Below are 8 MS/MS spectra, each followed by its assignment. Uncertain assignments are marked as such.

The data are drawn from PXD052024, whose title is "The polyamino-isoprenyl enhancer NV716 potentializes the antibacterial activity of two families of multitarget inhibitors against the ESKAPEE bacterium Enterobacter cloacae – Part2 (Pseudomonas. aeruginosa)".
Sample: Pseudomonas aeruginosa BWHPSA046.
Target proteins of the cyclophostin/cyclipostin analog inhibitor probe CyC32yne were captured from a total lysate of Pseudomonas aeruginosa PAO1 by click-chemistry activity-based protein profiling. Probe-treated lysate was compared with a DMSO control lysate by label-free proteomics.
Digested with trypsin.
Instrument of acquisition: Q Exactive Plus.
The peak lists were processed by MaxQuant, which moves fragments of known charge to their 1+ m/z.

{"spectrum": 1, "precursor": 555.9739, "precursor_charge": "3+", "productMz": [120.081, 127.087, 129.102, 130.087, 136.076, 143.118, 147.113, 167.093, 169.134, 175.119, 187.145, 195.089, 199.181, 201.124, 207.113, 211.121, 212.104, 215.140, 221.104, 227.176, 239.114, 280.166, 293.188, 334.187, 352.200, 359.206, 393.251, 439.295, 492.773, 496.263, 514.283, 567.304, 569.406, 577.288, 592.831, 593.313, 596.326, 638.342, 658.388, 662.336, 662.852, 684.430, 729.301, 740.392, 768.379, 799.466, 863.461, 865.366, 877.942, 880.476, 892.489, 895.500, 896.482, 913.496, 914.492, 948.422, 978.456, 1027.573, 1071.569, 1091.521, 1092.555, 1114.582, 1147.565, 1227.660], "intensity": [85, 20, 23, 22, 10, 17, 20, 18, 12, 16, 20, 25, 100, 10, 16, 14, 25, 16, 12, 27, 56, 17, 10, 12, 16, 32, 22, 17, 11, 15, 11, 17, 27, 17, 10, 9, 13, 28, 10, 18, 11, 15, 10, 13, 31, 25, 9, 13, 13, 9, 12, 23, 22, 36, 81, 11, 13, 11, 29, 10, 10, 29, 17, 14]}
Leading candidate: EPVLLSFAK[Carbamyl]AAHPSR
Est. probability: 0.90
Precursor error: +0.0 ppm
Matched intensity: 20%
Bond coverage: 9 of 14
Annotated peaks:
175.119 y1 +R
359.206 y3 +PS
496.263 y4 +H
567.304 y5 +A
638.342 y6 +A
880.476 y8 +AK[Carbamyl]
514.283 y9^2+ +F
1114.582 y10 +S
1227.660 y11 +L
863.461 y8-NH3
120.081 imm(F)

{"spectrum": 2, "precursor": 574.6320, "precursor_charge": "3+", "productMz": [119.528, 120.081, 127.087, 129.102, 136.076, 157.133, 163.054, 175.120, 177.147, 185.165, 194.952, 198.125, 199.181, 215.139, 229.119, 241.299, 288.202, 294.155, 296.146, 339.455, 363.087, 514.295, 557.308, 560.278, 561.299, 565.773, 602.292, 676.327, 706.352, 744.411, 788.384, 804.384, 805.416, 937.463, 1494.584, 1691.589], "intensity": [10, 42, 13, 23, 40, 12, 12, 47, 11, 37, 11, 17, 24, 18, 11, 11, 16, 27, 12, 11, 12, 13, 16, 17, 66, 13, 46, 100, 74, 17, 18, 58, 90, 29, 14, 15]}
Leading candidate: [Carbamidomethyl]-VHPSVEVIQDSGELR
Est. probability: 0.35
Could also be: VH[Carbamidomethyl]PSVEVIQDSGELR, probability 0.35
The peaks do not settle the modification site.
Annotated peaks, taking the likeliest candidate:
175.120 y1 +R
288.202 y2 +L
561.299 y5 +SGE
676.327 y6 +D
804.384 y7 +Q
294.155 b2 +[Carbamidomethyl]-VH
706.352 b6
805.416 b7 +V
129.102 a1
229.119 int. VE

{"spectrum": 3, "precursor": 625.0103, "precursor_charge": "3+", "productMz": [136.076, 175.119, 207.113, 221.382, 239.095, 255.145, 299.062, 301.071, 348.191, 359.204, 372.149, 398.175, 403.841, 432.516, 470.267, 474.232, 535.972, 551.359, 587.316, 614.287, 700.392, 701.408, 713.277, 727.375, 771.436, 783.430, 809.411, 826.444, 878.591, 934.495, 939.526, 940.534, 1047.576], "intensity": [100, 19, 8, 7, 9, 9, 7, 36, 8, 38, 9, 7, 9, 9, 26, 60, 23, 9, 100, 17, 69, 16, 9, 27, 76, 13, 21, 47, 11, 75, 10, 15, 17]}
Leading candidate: AQDK[Carbamyl]QLVIYALLDSPR
Est. probability: 0.55
Could also be: [Carbamyl]-AQDKQLVIYALLDSPR, probability 0.30
The peaks do not settle the modification site.
Annotated peaks, taking the likeliest candidate:
175.119 y1 +R
359.204 y3 +SP
474.232 y4 +D
587.316 y5 +L
700.392 y6 +L
771.436 y7 +A
934.495 y8 +Y
1047.576 y9 +I
614.287 b5
727.375 b6 +L
826.444 b7 +V
939.526 b8 +I
470.267 b8^2+
255.145 y2-NH3
809.411 b7-NH3
348.191 int. IYA
136.076 imm(Y)

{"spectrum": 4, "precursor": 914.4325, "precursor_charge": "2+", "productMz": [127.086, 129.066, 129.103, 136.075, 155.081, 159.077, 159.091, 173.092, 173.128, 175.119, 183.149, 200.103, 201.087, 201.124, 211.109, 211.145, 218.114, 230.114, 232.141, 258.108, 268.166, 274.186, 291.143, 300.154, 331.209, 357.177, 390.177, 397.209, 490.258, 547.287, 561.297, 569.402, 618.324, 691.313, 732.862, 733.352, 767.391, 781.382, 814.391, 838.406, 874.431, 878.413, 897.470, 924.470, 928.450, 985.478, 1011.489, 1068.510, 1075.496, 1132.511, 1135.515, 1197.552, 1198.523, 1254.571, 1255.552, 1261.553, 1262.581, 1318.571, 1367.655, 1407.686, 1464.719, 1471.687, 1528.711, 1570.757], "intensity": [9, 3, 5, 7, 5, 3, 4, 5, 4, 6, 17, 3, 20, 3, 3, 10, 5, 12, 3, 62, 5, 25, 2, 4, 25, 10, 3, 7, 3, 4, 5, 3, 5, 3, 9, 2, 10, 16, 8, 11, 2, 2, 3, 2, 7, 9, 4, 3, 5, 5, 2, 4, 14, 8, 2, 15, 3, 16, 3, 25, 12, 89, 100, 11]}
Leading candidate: AEVPLGEM[Oxidation]FGYATD[Carbamidomethyl]VR
Est. probability: 0.70
Annotated peaks:
175.119 y1 +R
274.186 y2 +V
547.287 y4 +TD[Carbamidomethyl]
618.324 y5 +A
781.382 y6 +Y
838.406 y7 +G
985.478 y8 +F
1132.511 y9 +M[Oxidation]
1261.553 y10 +E
1318.571 y11 +G
1528.711 y13 +PL
814.391 y14^2+ +V
201.087 b2 +AE
300.154 b3 +V
397.209 b4 +P
1068.510 y9-CH4SO
1197.552 y10-CH4SO
1254.571 y11-CH4SO
1367.655 y12-CH4SO
1464.719 y13-CH4SO
173.092 a2
268.166 int. PLG
691.313 int. PLGEM[Oxidation]F
136.075 imm(Y)

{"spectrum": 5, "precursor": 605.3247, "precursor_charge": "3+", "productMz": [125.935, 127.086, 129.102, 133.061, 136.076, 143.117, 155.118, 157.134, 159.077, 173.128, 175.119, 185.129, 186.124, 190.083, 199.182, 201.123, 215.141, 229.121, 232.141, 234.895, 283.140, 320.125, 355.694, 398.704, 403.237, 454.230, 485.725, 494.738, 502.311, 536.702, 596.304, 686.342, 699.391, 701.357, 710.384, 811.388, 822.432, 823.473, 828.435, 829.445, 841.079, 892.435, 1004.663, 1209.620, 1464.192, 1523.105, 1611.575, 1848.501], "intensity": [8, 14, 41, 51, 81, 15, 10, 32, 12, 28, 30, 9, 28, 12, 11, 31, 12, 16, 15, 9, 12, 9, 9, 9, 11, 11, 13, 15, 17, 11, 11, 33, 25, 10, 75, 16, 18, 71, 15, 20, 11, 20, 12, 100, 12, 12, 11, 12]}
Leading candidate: IAGKPENIVENM[Oxidation]VK[Carbamyl]GR
Est. probability: 0.90
Precursor error: +0.4 ppm
Matched intensity: 32%
Bond coverage: 8 of 15
Annotated peaks:
175.119 y1 +R
232.141 y2 +G
403.237 y3 +K[Carbamyl]
502.311 y4 +V
892.435 y7 +ENM[Oxidation]
185.129 b2 +IA
710.384 b7
355.694 b7^2+
823.473 b8 +I
699.391 y6-CH4SO
828.435 y7-CH4SO
157.134 a2
454.230 int. PENI

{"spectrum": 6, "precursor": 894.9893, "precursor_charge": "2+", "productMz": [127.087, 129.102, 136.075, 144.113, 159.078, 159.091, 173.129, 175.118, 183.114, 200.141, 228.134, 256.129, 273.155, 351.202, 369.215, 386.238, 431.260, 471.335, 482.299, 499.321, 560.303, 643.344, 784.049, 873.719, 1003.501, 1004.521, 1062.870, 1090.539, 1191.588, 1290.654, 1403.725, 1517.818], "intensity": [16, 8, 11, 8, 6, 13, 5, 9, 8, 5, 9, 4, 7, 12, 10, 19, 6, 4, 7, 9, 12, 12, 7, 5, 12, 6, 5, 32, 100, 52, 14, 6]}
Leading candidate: K[Carbamyl]TLLVTSGSEAVENAVK
Est. probability: 0.85
Precursor error: +0.6 ppm
Matched intensity: 69%
Bond coverage: 8 of 16
Annotated peaks:
431.260 y4
560.303 y5 +E
1003.501 y10
1090.539 y11 +S
1191.588 y12 +T
1290.654 y13 +V
1403.725 y14 +L
273.155 b2 +K[Carbamyl]T
386.238 b3 +L
499.321 b4 +L
129.102 y1-H2O
256.129 b2-NH3
369.215 b3-NH3
482.299 b4-NH3
144.113 a1

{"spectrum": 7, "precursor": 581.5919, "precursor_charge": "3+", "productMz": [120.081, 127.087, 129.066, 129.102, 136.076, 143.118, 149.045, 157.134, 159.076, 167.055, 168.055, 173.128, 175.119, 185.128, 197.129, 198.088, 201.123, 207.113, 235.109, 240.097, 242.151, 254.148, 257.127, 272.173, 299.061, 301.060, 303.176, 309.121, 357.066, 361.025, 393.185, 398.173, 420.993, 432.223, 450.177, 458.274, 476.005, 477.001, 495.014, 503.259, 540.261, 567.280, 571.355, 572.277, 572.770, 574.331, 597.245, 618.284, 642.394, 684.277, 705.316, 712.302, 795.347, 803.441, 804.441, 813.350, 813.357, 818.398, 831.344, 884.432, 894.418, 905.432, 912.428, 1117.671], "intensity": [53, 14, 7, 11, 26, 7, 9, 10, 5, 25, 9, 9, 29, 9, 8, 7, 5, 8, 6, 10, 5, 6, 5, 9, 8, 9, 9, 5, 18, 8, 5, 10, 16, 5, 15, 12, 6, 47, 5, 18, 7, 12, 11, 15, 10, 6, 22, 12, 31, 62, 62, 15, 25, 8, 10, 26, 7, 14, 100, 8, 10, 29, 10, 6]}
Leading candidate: AAM[Oxidation]HLD[Carbamidomethyl]TVFSFC[Carbamidomethyl]DR
Est. probability: 0.60
Could also be: AAM[Oxidation]H[Carbamidomethyl]LDTVFSFC[Carbamidomethyl]DR, probability 0.15
The peaks do not settle the modification site.
Annotated peaks, taking the likeliest candidate:
175.119 y1 +R
450.177 y3 +C[Carbamidomethyl]D
597.245 y4 +F
684.277 y5 +S
831.344 y6 +F
540.261 b5
712.302 b6 +D[Carbamidomethyl]
813.357 b7 +T
912.428 b8 +V
795.347 b7-H2O
398.173 b7-H2O^2+
894.418 b8-H2O
884.432 a8
120.081 imm(F)

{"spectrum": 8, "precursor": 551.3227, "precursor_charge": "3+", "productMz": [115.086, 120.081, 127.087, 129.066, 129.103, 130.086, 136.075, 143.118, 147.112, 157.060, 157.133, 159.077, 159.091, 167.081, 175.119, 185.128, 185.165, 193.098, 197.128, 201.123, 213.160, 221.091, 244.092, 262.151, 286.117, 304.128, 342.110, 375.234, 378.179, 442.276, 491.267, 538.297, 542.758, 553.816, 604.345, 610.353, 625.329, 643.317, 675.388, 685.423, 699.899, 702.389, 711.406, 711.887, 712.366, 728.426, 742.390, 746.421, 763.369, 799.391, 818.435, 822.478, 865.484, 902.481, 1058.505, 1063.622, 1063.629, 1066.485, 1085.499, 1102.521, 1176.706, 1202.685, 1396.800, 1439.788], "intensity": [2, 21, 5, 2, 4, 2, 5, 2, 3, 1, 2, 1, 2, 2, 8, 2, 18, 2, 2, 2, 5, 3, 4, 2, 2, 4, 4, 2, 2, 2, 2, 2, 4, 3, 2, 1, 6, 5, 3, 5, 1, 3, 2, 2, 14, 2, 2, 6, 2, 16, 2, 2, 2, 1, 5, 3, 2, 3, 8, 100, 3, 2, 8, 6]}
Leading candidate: LVGYLGALHPELAK[Carbamyl]K
Est. probability: 0.35
Annotated peaks:
147.112 y1 +K
728.426 y6
865.484 y7 +H
553.816 y10^2+ +GAL
610.353 y11^2+ +L
1439.788 y13 +GY
213.160 b2 +LV
129.103 y1-H2O
130.086 y1-NH3
711.406 y6-NH3
1202.685 y11-NH3
711.887 y13-NH3^2+
185.165 a2
136.075 imm(Y)